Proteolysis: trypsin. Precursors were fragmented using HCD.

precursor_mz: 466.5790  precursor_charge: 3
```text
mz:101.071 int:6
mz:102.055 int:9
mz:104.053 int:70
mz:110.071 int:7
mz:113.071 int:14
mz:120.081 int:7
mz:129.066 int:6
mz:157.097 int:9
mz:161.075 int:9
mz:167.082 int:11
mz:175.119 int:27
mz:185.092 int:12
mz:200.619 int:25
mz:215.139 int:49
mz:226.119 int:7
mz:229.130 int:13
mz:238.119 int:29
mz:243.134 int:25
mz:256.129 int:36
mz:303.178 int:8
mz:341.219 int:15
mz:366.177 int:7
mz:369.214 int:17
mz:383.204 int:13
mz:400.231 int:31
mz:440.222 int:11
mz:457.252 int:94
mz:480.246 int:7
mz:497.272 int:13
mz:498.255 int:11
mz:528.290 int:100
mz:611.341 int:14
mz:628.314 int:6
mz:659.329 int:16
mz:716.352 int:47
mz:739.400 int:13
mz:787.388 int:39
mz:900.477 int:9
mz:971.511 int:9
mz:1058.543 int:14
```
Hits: {"LEPSALAGMAGPQR": "99%"}
Molecular formula: C59H100N18O19S | Monoisotopic mass: 1396.7133 Da | Error: +1.3 ppm | Share of listed intensity explained: 92% | Bond coverage: 12 of 13 | Measured neutral mass: 1396.715 Da | Residues whose order the peaks leave open: L1-E2
Interpreted peaks:
```text
mz:101.071 int:6 immonium Q
mz:102.055 int:9 immonium E
mz:104.053 int:70 immonium M
mz:110.071 int:7 n/a
mz:113.071 int:14 n/a
mz:120.081 int:7 n/a
mz:129.066 int:6 internal-AG
mz:157.097 int:9 internal-PS-CO
mz:161.075 int:9 n/a
mz:167.082 int:11 internal-PS-H2O
mz:175.119 int:27 y1
mz:185.092 int:12 internal-PS
mz:200.619 int:25 y3 2+
mz:215.139 int:49 a2
mz:226.119 int:7 internal-PQ
mz:229.130 int:13 y4 2+
mz:238.119 int:29 internal-PSA-H2O
mz:243.134 int:25 b2
mz:256.129 int:36 internal-PSA
mz:303.178 int:8 y2
mz:341.219 int:15 n/a
mz:366.177 int:7 n/a
mz:369.214 int:17 internal-PSAL
mz:383.204 int:13 y3-NH3
mz:400.231 int:31 y3
mz:440.222 int:11 y4-NH3
mz:457.252 int:94 y4
mz:480.246 int:7 b5-H2O
mz:497.272 int:13 internal-PSALAG
mz:498.255 int:11 b5
mz:528.290 int:100 y5
mz:611.341 int:14 b6
mz:628.314 int:6 n/a
mz:659.329 int:16 y6
mz:716.352 int:47 y7
mz:739.400 int:13 b8
mz:787.388 int:39 y8
mz:900.477 int:9 y9
mz:971.511 int:9 y10
mz:1058.543 int:14 y11
```